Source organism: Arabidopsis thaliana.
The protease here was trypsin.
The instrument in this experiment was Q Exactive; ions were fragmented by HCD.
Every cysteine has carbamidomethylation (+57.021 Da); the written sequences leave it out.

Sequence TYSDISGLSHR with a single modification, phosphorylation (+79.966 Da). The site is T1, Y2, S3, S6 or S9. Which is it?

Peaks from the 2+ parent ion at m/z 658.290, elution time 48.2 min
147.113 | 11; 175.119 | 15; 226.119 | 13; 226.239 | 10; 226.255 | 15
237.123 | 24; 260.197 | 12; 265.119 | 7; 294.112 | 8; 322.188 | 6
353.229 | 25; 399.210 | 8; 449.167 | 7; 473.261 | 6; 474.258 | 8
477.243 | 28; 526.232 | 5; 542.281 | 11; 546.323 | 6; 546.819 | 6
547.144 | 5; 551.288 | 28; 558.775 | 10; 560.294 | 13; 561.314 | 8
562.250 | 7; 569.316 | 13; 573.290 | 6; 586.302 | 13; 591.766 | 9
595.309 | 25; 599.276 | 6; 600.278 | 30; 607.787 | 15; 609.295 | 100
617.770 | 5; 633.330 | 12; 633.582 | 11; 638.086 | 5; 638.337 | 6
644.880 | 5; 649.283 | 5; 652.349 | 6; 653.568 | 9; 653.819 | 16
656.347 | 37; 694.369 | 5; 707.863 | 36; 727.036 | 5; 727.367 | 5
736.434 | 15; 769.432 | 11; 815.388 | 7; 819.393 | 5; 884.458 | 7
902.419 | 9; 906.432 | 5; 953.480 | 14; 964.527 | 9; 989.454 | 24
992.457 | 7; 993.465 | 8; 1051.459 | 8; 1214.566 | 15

The peptide is TYS[Phospho]DISGLSHR; the site is S3. With the modification on S3 there is a fit to b2 at 265.119, y9^2 at 526.232 and y9 at 1051.459; with it on Y2 there is not. b2 at 265.119, y9^2 at 526.232 and y9 at 1051.459 can be explained by S3 but not by T1. The assignment to S3 agrees with y6 at 656.347, y7 at 769.432 and y8 at 884.458, while the assignment to S6 does not.

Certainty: 0.99
Peak identities: 609.295 (precursor-H3PO4^2); 656.347 (y6); 477.243 (y9-H3PO4^2); 237.123 (a2); 175.119 (y1); 953.480 (y9-H3PO4); 569.316 (y5); 769.432 (y7); 558.775 (y10-H3PO4^2); 399.210 (y3); 1051.459 (y9); 449.167 (b4-H3PO4); 265.119 (b2); 562.250 (b5-H3PO4); 884.458 (y8); 638.337 (y6-H2O); 819.393 (b8-H3PO4); 547.144 (b4); 649.283 (precursor-H2O^2); 526.232 (y9^2)